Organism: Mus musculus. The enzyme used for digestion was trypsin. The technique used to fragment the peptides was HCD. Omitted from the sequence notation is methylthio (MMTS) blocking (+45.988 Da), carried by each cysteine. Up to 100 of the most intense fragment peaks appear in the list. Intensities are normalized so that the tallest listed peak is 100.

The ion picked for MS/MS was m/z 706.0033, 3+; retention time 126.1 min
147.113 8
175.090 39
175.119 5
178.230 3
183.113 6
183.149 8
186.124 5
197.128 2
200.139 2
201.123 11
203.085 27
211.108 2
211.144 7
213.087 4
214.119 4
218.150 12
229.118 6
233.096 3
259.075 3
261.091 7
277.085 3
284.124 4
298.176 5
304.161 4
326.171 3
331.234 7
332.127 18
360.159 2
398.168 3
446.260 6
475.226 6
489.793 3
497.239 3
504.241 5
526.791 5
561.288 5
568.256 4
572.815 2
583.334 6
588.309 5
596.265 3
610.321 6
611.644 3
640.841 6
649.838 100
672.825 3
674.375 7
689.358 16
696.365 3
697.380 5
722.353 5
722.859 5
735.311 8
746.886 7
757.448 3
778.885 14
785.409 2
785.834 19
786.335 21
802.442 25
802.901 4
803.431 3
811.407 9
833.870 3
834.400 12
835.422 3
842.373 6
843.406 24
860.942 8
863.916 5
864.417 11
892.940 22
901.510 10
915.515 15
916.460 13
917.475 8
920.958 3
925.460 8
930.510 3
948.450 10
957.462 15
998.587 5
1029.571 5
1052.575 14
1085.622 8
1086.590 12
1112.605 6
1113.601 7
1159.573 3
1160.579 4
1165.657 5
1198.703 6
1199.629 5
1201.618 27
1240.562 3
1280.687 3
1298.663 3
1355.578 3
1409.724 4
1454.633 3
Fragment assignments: 147.113 y1, 175.090 a2, 200.139 y2-H2O, 201.123 y2-NH3, 203.085 b2, 218.150 y2, 331.234 y3, 332.127 b3, 360.159 int(MEV), 446.260 y4, 526.791 y9++, 561.288 y5, 583.334 y10++, 640.841 y11++, 674.375 y6, 696.365 y12-H2O++, 746.886 y13-CH4SO++, 778.885 y13++, 785.409 y7-NH3, 811.407 y14-CH4SO++, 834.400 y14-H2O++, 843.406 y14++, 860.942 y15-CH4SO++, 892.940 y15++, 915.515 y8, 925.460 y16-CH4SO++, 948.450 y16-H2O++, 957.462 y16++, 1052.575 y9, 1165.657 y10, 1280.687 y11, 1409.724 y12
Hits:
- AMEVEM[Oxidation]EDLHLQIDDIAK, probability 99%
Calculated mass: 2114.9864 Da
Precursor mass error: +0.8 ppm
Backbone bonds with an ion: 15 of 17
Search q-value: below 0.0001
Measured neutral mass: 2114.988 Da